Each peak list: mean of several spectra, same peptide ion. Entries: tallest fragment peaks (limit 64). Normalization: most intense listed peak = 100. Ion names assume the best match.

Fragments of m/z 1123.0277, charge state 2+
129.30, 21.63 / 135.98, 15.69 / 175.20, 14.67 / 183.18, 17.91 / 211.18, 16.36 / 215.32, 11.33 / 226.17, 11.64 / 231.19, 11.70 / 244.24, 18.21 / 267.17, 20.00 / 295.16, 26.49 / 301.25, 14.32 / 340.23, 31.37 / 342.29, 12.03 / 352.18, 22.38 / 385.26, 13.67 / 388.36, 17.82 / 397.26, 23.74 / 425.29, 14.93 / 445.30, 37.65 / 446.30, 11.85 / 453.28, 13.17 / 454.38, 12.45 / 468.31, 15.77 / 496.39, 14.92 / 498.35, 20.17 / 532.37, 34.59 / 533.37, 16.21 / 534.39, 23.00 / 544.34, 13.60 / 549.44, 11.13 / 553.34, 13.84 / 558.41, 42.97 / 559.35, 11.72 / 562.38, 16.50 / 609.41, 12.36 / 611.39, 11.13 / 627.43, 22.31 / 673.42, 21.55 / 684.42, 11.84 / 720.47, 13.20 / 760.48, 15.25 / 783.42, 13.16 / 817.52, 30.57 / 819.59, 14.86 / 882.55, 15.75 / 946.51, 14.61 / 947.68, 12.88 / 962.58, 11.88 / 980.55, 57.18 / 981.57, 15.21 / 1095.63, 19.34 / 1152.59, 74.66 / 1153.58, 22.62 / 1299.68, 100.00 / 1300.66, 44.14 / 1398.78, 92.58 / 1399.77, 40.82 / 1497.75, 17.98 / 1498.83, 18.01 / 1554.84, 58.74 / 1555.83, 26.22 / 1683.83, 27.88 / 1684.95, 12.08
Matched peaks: y(2)-H2O at 226.17, y(2) at 244.24, a(2) at 267.17, b(2) at 295.16, y(3) at 301.25, b(3) at 352.18, y(4) at 388.36, y(5) at 445.30, y(5) iso1 at 446.30, a(5) at 534.39, b(5)-H2O at 544.34, y(6) at 558.41, y(6) iso1 at 559.35, b(5) at 562.38, y(7) or b(6)-H2O at 673.42, a(7) at 720.47, y(8) at 760.48, y(9) at 817.52, b(9) at 946.51, y(10)-H2O at 962.58, y(10) at 980.55, y(10) iso1 at 981.57, y(11) at 1095.63, y(12) at 1152.59, y(12) iso1 at 1153.58, y(13) at 1299.68, y(13) iso1 at 1300.66, y(14) at 1398.78, y(14) iso1 at 1399.77, y(15) at 1497.75, y(15) iso1 at 1498.83, y(16) at 1554.84, y(16) iso1 at 1555.83, y(17) at 1683.83, y(17) iso1 at 1684.95
Likeliest peptide: M(ox)FGPLEGVVFGDYGSDLGSGPK (0.99)
Intensity explained: 68%
Residues the ladder does not order: M1-F2, P4-L5, S15-D16, P21-K22

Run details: Sample source (organism): Zea mays. Fragmentation type: HCD. MS2 resolution: low (0.5 m/z tolerance).